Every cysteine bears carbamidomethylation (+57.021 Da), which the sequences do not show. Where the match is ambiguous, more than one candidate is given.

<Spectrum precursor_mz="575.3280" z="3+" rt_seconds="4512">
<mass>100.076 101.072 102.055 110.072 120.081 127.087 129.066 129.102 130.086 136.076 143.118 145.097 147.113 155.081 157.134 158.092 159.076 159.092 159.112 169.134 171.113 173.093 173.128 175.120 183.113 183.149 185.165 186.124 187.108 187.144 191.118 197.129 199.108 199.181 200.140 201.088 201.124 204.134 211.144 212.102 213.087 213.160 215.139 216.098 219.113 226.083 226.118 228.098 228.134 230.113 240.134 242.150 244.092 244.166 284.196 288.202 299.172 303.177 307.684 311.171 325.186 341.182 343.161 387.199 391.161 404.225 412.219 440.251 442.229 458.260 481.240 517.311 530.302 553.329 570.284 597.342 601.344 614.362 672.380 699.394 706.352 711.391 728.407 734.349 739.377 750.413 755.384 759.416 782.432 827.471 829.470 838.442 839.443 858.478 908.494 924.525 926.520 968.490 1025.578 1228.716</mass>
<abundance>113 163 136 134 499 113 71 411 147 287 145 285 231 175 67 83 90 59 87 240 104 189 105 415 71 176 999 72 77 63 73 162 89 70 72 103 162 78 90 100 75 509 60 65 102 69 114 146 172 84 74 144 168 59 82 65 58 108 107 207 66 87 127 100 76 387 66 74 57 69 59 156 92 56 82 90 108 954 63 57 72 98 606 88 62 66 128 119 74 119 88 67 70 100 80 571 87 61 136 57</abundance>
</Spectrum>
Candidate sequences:
1) LVASSLQTPVNPITGAR [confident, 99%]
Modifications: none
Chemical formula: C75H130N22O24
Calculated mass: 1722.9628 Da
Mass error: -0.4 ppm
Species: Homo sapiens
Residues whose order the peaks leave open: L1-V2, L6-Q7, G15-A16
Annotated peaks: imm. Q (101.072), y1-NH3 (158.092), y1 (175.120), a2 (185.165), int(TGA-H2O) (212.102), b2 (213.160), int(TGA) (230.113), b3 (284.196), y6-NH3++ (299.172), y3 (303.177), y6++ (307.684), int(PVN) (311.171), int(NPI) (325.186), y4-NH3 (387.199), y4 (404.225), int(TPVN) (412.219), b5-H2O (440.251), b5 (458.260), y5 (517.311), b6-H2O (553.329), y6-NH3 (597.342), y6 (614.362), b7 (699.394), y7 (728.407), b8-H2O (782.432), y8 (827.471), y9 (924.525), y10 (1025.578)

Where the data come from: organism=Homo sapiens. Experimental condition: material: purified centrosomes; extract: centrosome fraction; method: nanoLC-MS/MS, Q Exactive. Enzyme: trypsin. For these spectra the fragmentation method was HCD.